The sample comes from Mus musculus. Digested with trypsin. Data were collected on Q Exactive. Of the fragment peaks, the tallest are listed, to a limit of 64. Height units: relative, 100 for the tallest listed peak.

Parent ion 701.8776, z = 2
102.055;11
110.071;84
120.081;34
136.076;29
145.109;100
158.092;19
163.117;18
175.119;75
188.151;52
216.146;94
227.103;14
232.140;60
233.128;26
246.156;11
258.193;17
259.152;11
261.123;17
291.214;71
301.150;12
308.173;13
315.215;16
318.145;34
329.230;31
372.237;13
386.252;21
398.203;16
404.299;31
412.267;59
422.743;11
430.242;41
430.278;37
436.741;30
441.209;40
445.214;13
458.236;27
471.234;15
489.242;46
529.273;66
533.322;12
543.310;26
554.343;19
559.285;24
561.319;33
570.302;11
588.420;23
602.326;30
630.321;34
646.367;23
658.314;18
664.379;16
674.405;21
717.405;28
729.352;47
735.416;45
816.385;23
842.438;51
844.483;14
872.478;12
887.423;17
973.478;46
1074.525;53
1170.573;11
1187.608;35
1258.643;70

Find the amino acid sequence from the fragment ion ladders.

The precursor m/z of 701.8776 at charge 2+ translates to a neutral mass of 1401.741 Da.

Start at 19.018 (water plus a proton) and follow the y series from the C-terminus:
y1 175.119: +156.101 = R
y2 232.140: +57.021 = G
y4 458.236: +226.096 = a gap consistent with E + P
y5 529.273: +71.037 = A
y6 658.314: +129.041 = E
y7 729.352: +71.038 = A
y8 842.438: +113.086 = L/I
y9 973.478: +131.040 = M
y10 1074.525: +101.047 = T
y11 1187.608: +113.083 = L/I
Last y -> MH+ (whole peptide): 215.14 = A with the terminal +144.10

b ions, from the N-terminus, starting at a proton (1.007):
b1 216.146: +215.139 = A with the terminal +144.10
b2 329.230: +113.084 = L/I
b3 430.278: +101.048 = T
b4 561.319: +131.041 = M
b5 674.405: +113.086 = L/I

Partial sequence: (itraq4)-ALTMLAEA[gap 226.096]GR. L = Leu or Ile.

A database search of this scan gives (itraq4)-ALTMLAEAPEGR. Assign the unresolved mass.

PE accounts for the 226.096 gap (calc. 226.095).
Calculated mass 1401.741 Da; observed 1401.741 Da.

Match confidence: 0.99
Annotated peaks:
  102.06 immonium E
  145.11 whole tag
  158.09 y1-NH3
  175.12 y1
  188.15 a1
  216.15 b1
  227.10 int(PE)
  232.14 y2
  329.23 b2
  412.27 b3-H2O
  430.28 b3
  441.21 y4-NH3
  445.21 int(MLAE)
  458.24 y4
  529.27 y5
  533.32 a4
  543.31 b4-H2O
  561.32 b4
  658.31 y6
  674.41 b5
  729.35 y7
  842.44 y8
  973.48 y9
  1074.53 y10
  1170.57 y11-NH3
  1187.61 y11